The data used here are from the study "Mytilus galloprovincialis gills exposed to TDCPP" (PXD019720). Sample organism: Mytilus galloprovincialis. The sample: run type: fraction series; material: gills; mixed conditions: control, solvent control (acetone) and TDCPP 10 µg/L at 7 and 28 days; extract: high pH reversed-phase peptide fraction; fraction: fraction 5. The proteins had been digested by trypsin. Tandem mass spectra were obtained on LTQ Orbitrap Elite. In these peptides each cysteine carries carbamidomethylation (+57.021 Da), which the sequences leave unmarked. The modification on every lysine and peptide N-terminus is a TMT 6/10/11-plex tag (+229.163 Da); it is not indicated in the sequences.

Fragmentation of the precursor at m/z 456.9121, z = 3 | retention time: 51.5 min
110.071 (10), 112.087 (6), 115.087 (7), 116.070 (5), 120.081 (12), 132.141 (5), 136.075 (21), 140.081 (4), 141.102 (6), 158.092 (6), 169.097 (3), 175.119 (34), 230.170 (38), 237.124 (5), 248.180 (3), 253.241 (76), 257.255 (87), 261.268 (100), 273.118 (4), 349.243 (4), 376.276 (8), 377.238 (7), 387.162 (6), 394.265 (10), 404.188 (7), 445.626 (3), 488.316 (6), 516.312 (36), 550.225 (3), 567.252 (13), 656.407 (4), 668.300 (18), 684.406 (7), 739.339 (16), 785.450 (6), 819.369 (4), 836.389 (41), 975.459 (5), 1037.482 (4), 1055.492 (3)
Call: FRPATYNDR
Reliability: 99%
Elemental formula: C58[13C]4H94N17[15N]O17
Bond coverage: 7 of 8
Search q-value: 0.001
Source protein: Metalloendopeptidase (MGAL_10B004152, A0A8B6E575)
Annotation: 836.39 y7 | 230.17 cleaved tag | 516.31 b2-NH3 | 175.12 y1 | 136.08 imm Y | 668.30 y5 | 739.34 y6 | 567.25 y4 | 120.08 imm F | 404.19 y3 | 377.24 b1 | 684.41 b4-NH3 | 112.09 imm R-NH3 | 387.16 y3-NH3 | 785.45 b5-NH3 | 158.09 y1-NH3 | 975.46 y8-NH3 | 273.12 y2-NH3 | 819.37 y7-NH3 | 349.24 a1 | 550.23 y4-NH3